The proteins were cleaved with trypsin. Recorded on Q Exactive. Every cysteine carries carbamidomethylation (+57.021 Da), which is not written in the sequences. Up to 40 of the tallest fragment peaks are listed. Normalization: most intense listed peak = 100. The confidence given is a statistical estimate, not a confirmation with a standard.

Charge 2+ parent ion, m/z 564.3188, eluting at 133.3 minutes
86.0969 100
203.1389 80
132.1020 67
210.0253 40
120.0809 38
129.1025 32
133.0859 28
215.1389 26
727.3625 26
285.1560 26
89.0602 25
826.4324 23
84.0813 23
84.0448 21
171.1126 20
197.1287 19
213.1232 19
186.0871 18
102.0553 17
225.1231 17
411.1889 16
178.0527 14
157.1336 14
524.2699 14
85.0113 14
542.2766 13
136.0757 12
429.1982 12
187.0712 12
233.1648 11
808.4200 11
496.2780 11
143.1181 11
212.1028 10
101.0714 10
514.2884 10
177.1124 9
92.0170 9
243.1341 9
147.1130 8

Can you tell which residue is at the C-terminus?
L/I (leucine or isoleucine).

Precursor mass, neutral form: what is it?
Subtract 1.00728 from the m/z and multiply the result by 2: 1126.623 Da.

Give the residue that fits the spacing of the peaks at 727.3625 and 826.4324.
With a residue mass of 99.0684, valine (V) matches the gap of 99.0699.

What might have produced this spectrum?
EIEGIGQVVAL
Certainty: 0.99

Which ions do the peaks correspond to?
132.1020	y1
203.1389	y2
243.1341	b2
429.1982	b4
542.2766	b5
727.3625	b7
826.4324	b8
225.1231	b2-18
411.1889	b4-18
524.2699	b5-18
808.4200	b8-18
102.0553	a1
215.1389	a2
514.2884	a5
143.1181	int GI-28
171.1126	int GI
186.0871	int GQ
187.0712	int EG
285.1560	int GQV
84.0448	imm E-18
86.0969	imm L/I
101.0714	imm Q

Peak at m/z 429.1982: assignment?
That's b4 at m/z 429.1982, in other words the first 4 residues (EIEG), charge 1+.

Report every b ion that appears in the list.
b2, b4, b5, b7 and b8.

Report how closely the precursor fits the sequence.
Using the theoretical m/z of 564.3190, one obtains an error of -0.3 ppm.